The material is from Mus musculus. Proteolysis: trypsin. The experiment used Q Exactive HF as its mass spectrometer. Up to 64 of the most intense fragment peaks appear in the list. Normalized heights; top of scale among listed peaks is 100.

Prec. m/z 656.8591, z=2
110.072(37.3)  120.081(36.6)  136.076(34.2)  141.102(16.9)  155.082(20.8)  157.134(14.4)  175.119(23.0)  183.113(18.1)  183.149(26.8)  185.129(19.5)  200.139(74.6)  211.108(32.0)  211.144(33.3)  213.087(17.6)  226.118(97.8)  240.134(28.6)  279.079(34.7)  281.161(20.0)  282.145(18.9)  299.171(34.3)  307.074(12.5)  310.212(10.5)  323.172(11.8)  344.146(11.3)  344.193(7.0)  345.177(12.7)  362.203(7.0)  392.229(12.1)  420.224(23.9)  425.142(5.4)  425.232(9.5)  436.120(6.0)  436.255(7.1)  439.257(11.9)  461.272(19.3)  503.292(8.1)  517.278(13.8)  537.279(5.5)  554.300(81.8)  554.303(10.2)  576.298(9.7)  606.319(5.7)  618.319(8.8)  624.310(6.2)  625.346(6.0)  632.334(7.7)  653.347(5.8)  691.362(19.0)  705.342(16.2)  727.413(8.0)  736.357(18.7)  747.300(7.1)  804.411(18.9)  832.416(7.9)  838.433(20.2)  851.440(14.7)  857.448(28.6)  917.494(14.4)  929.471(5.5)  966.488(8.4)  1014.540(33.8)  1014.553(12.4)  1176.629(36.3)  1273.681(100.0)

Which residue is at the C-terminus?
Lysine, written K.

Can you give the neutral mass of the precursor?
1311.704 Da, obtained as 2 × (m/z − 1.00728).

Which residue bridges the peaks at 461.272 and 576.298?
The gap comes to 115.026. The residue that fits is aspartate (D), residue mass 115.027.

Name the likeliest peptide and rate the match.
NLAPLVEDVQSK [0.99]

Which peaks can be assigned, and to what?
200.139 -> a2 | 211.108 -> b2-NH3 | 281.161 -> b3-H2O | 282.145 -> b3-NH3 | 299.171 -> b3 | 310.212 -> int PLV | 344.146 -> int VED | 344.193 -> y3-H2O | 345.177 -> y3-NH3 | 362.203 -> y3 | 439.257 -> int PLVE | 461.272 -> y4 | 576.298 -> y5 | 653.347 -> int PLVEDV | 705.342 -> y6 | 804.411 -> y7 | 917.494 -> y8 | 1014.553 -> y9